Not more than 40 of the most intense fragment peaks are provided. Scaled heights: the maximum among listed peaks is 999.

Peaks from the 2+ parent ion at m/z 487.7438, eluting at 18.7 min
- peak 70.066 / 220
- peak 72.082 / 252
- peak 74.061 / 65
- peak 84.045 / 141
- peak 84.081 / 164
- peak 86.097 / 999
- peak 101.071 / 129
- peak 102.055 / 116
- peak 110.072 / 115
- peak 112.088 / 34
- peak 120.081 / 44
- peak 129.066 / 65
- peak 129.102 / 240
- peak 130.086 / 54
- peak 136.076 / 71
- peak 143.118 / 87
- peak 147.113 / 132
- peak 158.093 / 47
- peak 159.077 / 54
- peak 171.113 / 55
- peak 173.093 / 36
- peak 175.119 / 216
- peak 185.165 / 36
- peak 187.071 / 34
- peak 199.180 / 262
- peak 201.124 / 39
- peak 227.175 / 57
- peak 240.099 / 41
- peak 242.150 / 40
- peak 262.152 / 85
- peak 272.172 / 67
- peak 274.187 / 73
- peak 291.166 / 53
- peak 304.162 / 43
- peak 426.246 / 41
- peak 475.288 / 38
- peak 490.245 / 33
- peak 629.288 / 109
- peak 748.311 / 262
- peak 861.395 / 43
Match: LLGEEEER
Confidence: secure, 99%
Theoretical neutral mass: 973.4716 Da | Precursor mass error: +1.4 ppm | Backbone bonds with an ion: 4 of 7 | Source protein: non-specific serine/threonine protein kinase (MXAN_2596, Q1D958) | Measured neutral mass: 973.473 Da | Order taken from the database: G3-E6
Identified fragments:
- 84.045: immonium E-H2O
- 86.097: immonium L/I
- 102.055: immonium E
- 112.088: immonium R-NH3
- 143.118: LG-CO internal
- 158.093: y1-NH3
- 159.077: GE-CO internal
- 171.113: LG internal
- 175.119: y1
- 187.071: GE internal
- 199.180: a2
- 227.175: b2
- 304.162: y2
- 748.311: y6
- 861.395: y7

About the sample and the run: The specimen is from Myxococcus xanthus DK 1622. Experimental condition: strain: DK1622 derivative. Digestion was done with trypsin. Measurements were performed with Q Exactive as the instrument.